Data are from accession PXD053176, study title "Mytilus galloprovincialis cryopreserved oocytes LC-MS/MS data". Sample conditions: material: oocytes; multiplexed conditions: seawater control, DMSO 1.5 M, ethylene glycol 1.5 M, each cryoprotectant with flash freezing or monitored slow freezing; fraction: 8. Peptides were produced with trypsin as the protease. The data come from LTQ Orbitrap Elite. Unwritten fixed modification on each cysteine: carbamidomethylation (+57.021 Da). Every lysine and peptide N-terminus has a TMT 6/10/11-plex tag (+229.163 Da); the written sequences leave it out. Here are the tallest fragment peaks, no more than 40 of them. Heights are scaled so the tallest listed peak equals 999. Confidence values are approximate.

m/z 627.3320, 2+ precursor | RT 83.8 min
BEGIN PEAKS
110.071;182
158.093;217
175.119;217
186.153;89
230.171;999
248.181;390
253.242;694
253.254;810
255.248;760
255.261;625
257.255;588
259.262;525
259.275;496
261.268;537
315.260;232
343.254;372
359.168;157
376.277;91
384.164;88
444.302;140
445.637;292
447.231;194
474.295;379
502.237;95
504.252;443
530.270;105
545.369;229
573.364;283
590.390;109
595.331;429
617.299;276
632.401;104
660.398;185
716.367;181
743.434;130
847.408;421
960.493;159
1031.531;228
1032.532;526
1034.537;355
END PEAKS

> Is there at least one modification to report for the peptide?
Yes. On the peptide: oxidation on M5.

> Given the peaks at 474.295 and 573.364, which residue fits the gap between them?
Here the gap is 99.069, a match for valine (V) with its residue mass of 99.068.

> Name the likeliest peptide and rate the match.
LMVSM[Oxidation]ASGGR (0.99)

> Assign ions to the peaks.
y1 at 175.119, y5 at 447.231, b1 at 343.254, b2 at 474.295, b3 at 573.364, b4 at 660.398, y1-NH3 at 158.093, y4-NH3 at 359.168, y6-CH4SO at 530.270, y7-CH4SO at 617.299, y8-CH4SO at 716.367, y9-CH4SO at 847.408, b5-CH4SO at 743.434, a1 at 315.260, a3 at 545.369, a4 at 632.401, parent-CH4SO²⁺ at 595.331, tag ion at 230.171

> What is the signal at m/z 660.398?
That peak, m/z 660.398, is b4: the first 4 residues (LMVS), charge 1+.

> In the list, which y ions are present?
y1 and y5.